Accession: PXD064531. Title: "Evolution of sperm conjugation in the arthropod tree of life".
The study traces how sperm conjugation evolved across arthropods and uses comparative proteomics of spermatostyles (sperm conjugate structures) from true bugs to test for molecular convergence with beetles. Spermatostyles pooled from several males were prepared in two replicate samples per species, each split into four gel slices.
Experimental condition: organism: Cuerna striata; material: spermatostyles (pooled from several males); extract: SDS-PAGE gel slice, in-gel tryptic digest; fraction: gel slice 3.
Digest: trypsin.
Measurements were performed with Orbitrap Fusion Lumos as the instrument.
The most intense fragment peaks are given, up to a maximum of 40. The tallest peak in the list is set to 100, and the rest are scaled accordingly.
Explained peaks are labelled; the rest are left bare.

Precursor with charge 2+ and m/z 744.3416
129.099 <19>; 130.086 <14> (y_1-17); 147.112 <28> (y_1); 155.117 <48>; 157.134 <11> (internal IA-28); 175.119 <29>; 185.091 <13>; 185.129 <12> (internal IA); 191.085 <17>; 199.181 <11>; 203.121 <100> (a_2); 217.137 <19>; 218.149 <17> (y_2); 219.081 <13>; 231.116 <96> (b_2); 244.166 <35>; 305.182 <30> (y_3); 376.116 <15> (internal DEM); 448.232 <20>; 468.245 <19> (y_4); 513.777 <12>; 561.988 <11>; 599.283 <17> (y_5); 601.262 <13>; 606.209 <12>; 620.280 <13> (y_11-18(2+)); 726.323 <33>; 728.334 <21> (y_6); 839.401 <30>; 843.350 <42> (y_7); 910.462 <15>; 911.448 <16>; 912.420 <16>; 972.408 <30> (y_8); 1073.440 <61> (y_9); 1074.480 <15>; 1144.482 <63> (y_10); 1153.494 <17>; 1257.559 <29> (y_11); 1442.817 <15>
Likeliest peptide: VMIATEDEMYSAK [confident, 99%]
Mods: none
Molecular formula: C63H102N14O23S2
Calculated monoisotopic mass: 1486.6684 Da
Intensity explained: 59%
Bond coverage: 11 of 12
Protein match: NADH dehydrogenase [ubiquinone] 1 beta subcomplex subunit 7 (g.7585, A0A1B6G6W9)
Observed mass: 1486.669 Da